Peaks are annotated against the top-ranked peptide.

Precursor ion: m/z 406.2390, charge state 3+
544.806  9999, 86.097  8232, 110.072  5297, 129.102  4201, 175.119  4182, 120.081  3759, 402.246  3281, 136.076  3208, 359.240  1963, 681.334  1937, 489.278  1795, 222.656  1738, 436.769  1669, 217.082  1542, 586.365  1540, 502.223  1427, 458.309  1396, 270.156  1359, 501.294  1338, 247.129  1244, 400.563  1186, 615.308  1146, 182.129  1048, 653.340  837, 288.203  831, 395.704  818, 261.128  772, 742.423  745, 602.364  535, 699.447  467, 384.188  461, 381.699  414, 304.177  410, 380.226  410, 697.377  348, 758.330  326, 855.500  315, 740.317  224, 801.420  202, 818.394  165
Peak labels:
m/z 175.119: y1 +R
m/z 288.203: y2 +L
m/z 222.656: y3++ +R
m/z 380.226: y6++ +SLD
m/z 436.769: y7++ +L
m/z 501.294: y8++ +E
m/z 544.806: y9++ +S
m/z 742.423: y6-NH3
m/z 855.500: y7-NH3
m/z 400.563: precursor-NH3+++
m/z 217.082: internal SE
m/z 86.097: Imm-L/I
Putative peptide: KSELSLDRLR
Confidence: 0.99
Mods: none | Molecular formula: C51H93N17O17 | Calculated mass: 1215.6935 Da | Share of listed intensity explained: 44% | Protein match: DNA-directed RNA polymerase I subunit RPA1 (Polr1a, O35134)
Probable co-eluting peptide: RSEELLSQVR, 3+, precursor 406.23. Ions: y3 402.246, y4 489.278, b4 502.223, y5 602.364, b5 615.308

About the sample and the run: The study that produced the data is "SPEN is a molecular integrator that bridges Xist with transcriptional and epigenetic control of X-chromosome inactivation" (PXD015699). The analysed material came from Mus musculus. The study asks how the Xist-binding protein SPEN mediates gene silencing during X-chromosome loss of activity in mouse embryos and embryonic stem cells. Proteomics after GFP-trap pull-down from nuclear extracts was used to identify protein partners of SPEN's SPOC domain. For digestion, trypsin was used. How were the spectra acquired? On Q Exactive HF-X, using HCD.